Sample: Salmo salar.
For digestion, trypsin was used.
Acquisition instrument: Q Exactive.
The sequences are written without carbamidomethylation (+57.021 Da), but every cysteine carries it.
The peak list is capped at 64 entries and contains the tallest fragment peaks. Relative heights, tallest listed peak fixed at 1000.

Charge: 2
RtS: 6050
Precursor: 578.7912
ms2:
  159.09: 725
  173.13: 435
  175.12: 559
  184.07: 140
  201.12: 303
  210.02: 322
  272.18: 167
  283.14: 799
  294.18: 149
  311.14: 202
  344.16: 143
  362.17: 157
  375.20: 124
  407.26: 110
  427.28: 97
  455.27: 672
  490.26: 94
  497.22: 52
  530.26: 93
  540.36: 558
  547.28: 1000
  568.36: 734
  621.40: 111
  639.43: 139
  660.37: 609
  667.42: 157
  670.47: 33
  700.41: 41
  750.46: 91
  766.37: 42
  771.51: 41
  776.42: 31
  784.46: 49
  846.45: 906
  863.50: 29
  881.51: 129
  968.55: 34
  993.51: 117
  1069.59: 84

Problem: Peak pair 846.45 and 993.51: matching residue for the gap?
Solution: The residue matching the gap of 147.06 is phenylalanine (F), residue mass 147.07.

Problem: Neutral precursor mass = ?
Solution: 1155.568 Da, calculated as (m/z − 1.00728) × 2.

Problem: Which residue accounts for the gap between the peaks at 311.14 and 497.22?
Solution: The gap equals 186.08 and corresponds to tryptophan (W), which has a residue mass of 186.08.

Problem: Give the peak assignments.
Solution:
547.28 y5
846.45 y7
283.14 a2
159.09 Imm-W
660.37 y6
175.12 y1
173.13 internal LS-28
201.12 internal LS
311.14 b2
993.51 y8
490.26 y4
530.26 y5-17
497.22 b3

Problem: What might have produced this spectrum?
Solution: YFWIGLSDR - 0.99

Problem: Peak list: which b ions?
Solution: b2 and b3.